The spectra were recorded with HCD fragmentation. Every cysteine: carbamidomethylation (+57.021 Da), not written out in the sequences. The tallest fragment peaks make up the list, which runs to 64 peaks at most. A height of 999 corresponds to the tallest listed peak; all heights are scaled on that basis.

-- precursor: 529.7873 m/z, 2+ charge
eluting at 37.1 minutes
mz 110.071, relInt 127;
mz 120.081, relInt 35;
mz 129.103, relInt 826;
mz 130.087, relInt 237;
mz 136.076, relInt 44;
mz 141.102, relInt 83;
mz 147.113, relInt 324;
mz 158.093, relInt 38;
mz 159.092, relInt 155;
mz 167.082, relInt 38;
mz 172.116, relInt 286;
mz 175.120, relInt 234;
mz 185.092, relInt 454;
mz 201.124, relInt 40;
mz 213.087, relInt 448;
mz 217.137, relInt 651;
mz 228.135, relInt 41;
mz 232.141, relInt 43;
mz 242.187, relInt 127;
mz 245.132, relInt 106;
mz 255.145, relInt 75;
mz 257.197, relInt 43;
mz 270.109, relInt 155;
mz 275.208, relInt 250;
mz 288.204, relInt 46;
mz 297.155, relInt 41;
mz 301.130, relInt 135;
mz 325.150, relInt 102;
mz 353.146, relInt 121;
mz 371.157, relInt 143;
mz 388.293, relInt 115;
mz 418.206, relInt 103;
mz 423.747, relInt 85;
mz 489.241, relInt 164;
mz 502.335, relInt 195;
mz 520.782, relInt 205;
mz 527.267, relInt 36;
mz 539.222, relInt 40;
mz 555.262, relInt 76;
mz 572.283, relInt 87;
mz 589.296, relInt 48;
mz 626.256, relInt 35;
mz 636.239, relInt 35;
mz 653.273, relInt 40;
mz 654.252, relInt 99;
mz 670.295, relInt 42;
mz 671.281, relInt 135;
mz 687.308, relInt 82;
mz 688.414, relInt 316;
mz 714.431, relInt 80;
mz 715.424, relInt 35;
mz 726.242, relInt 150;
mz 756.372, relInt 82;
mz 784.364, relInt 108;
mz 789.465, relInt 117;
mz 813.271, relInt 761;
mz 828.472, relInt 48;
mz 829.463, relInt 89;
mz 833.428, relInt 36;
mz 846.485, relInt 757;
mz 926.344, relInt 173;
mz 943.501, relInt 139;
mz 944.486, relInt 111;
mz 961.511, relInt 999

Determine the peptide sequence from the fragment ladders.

The neutral mass is 1057.560 Da for the 2+ precursor at m/z 529.7873.

Stepping through the y ions from the C-terminus, beginning from water plus a proton (19.018):
y1 147.113: +128.095 = K
y2 275.208: +128.095 = K
y3 388.293: +113.085 = L/I
y4 502.335: +114.042 = N
y5 688.414: +186.079 = W
y6 789.465: +101.051 = T
y7 846.485: +57.020 = G
y8 961.511: +115.026 = D
Gap from the last y ion to MH+: 97.06 = P

For the b series, read from the N-terminus and start from a proton (1.007):
b2 213.087: +212.080 = tentatively D + P, order unknown
b3 270.109: +57.022 = G
b4 371.157: +101.048 = T
b6 671.281: +300.124 = tentatively H + Y, or N + W, order unknown
b7 784.364: +113.083 = L/I
What remains between the final b ion and the whole peptide (MH+, less water)? 256.19 = possibly K + K

The sequence assigned to this spectrum is PDGTWNLKK, and its computed mass is 1057.556 Da. Caveat: nothing in these steps tells L from I.

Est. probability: 0.99
Explained peaks: y1-H2O = 129.103 | y1-NH3 = 130.087 | y1 = 147.113 | W immonium = 159.092 | a2 = 185.092 | b2 = 213.087 | int. NL = 228.135 | int. LK = 242.187 | y2-H2O = 257.197 | b3 = 270.109 | y2 = 275.208 | int. WN = 301.130 | b4-H2O = 353.146 | b4 = 371.157 | y3 = 388.293 | y7++ = 423.747 | y4 = 502.335 | parent-H2O++ = 520.782 | b5-H2O = 539.222 | b6-H2O = 653.273 | b6-NH3 = 654.252 | b6 = 671.281 | y5 = 688.414 | a7 = 756.372 | b7 = 784.364 | y6 = 789.465 | y7-H2O = 828.472 | y7-NH3 = 829.463 | y7 = 846.485 | y8-H2O = 943.501 | y8-NH3 = 944.486 | y8 = 961.511